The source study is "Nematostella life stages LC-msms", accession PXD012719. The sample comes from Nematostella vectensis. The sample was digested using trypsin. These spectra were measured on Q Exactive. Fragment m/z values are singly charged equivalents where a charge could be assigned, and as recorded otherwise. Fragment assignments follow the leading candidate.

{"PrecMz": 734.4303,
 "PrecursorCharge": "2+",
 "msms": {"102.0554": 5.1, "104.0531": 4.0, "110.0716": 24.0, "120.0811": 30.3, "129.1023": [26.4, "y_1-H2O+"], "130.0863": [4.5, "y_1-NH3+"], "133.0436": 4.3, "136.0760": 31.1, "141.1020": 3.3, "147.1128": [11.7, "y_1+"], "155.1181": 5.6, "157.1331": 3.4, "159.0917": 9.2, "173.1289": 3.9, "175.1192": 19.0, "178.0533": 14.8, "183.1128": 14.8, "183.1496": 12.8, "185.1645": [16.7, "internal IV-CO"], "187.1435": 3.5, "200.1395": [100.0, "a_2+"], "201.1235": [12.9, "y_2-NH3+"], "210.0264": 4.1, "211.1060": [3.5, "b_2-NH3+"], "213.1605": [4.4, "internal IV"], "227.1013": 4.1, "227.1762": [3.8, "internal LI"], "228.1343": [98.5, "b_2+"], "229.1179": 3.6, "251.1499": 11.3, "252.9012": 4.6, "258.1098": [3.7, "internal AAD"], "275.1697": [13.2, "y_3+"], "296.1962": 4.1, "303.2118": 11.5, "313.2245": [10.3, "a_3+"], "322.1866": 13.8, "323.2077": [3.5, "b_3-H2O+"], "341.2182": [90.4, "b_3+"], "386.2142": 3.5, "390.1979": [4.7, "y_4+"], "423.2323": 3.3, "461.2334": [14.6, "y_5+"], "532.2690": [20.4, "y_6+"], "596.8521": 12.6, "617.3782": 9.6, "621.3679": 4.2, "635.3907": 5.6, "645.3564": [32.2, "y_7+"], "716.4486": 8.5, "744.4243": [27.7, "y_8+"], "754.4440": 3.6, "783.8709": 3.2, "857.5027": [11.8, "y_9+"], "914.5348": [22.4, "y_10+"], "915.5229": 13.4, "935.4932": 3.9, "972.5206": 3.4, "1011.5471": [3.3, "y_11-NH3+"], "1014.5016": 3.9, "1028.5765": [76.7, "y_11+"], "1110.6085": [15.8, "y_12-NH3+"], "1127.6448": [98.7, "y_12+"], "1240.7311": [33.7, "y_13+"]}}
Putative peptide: NLIVNGLVLAADGAK
Probability correct: 99%
PTMs: none
Matched intensity: 70%
Bond coverage: 12 of 14
Source protein: Isoleucine--tRNA ligase, cytoplasmic (NEMVEDRAFT_v1g168885, A7SCA3)
Position in protein: 574-588
Observed mass: 1466.846 Da
Stretches of unproven order: N1-L2, G13-A14